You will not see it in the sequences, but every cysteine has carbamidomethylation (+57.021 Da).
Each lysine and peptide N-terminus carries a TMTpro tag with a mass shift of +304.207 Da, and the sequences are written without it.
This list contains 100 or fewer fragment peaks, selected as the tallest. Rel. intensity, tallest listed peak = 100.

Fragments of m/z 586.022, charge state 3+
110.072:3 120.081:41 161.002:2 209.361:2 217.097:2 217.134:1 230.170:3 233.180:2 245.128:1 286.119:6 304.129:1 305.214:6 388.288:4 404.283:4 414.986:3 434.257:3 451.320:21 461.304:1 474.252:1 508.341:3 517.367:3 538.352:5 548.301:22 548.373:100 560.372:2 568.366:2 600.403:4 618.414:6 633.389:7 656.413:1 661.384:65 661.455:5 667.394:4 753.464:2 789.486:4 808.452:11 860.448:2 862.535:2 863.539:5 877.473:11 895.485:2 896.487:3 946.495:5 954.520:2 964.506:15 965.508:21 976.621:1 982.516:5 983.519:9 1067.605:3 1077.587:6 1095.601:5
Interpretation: ENIFSSLIPK (confidence 99%)
Calculated mass: 1755.0428 Da; Share of listed intensity explained: 73%; Order not fixed by the main ion series: none
Matched peaks: y_1 (451.320), y_2 (548.373), y_3 (661.455), b_1 (434.257), b_2 (548.301), b_3 (661.384), b_4 (808.452), b_5 (895.485), b_6 (982.516), b_7 (1095.601), b_5-H2O (877.473), b_6-H2O (964.506), b_7-H2O (1077.587), a_3 (633.389), a_6 (954.520), a_7 (1067.605), F immonium (120.081), intact tag (305.214)

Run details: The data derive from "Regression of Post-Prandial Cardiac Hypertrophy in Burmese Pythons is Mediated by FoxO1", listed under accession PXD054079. Species: Python bivittatus. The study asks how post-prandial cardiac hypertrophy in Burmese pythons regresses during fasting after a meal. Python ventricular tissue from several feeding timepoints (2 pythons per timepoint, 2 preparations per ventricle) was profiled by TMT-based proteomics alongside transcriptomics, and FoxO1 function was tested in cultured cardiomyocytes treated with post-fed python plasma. Sample details: material: heart ventricle tissue; mixed: pooled feeding timepoints (TMT multiplex). The protease here was trypsin. Recorded on Q Exactive HF-X. These are deconvoluted peaks, so an ion of higher charge, the precursor included, can appear at its 1+ m/z.